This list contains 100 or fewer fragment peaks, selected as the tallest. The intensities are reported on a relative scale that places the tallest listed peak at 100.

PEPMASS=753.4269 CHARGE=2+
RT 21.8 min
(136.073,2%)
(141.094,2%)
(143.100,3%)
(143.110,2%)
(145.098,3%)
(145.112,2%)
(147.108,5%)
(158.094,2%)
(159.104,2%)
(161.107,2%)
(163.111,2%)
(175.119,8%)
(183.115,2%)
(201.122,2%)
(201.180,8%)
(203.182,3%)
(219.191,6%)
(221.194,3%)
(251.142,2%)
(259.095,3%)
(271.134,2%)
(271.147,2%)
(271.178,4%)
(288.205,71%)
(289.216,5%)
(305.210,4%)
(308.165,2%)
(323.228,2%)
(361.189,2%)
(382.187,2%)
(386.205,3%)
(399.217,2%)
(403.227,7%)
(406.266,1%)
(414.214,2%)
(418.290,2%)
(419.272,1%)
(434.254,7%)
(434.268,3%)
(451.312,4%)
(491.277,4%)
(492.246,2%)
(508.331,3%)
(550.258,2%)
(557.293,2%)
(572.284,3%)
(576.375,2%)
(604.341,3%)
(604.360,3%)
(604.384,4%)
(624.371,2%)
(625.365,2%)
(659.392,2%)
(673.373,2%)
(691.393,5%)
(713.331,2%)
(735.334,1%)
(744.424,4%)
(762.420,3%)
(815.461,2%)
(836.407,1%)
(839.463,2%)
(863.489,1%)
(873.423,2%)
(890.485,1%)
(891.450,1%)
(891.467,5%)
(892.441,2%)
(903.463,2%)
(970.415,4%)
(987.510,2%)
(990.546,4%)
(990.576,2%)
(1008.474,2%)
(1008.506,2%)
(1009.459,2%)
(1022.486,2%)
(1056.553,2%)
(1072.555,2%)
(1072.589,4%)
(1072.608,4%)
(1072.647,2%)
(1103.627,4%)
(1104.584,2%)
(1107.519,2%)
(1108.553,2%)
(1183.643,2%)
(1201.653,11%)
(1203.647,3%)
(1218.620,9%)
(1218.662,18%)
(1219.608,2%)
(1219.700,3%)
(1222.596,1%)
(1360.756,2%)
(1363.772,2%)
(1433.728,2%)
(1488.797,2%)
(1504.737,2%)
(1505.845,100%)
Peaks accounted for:
- y1 +R, 175.119
- y2 +L, 288.205
- y3 +N(+0.98), 403.227
- y6 +EVI, 744.424
- y7 +A, 815.461
- y10 +GIS, 1072.608
- b1 +(+304.21)-E, 434.254
- b2 +G, 491.277
- b3 +I, 604.360
- b4 +S, 691.393
- b5 +A, 762.420
- b6 +E, 891.467
- b7 +V, 990.546
- b8 +I, 1103.627
- b9 +N(+0.98), 1218.662
- y1-NH3, 158.094
- y2-NH3, 271.178
- y3-NH3, 386.205
- b4-H2O, 673.373
- a1, 406.266
- prec, 1505.845
- intact tag, 305.210
Call: (+304.21)-EGISAEVIN(+0.98)LR (0.99)
Chemical formula: C58[13C]7H112N17[15N]O22
Monoisotopic mass: 1504.8404 Da
Precursor mass error: -0.7 ppm

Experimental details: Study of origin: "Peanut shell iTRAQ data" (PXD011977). Species: Arachis hypogaea. Recorded for this sample: run type: fraction series; material: shell; extract: high-pH reversed-phase peptide fraction; itraq channels: mixed treatment conditions. Proteins were subjected to digestion with trypsin. The peptides were measured on TripleTOF 5600.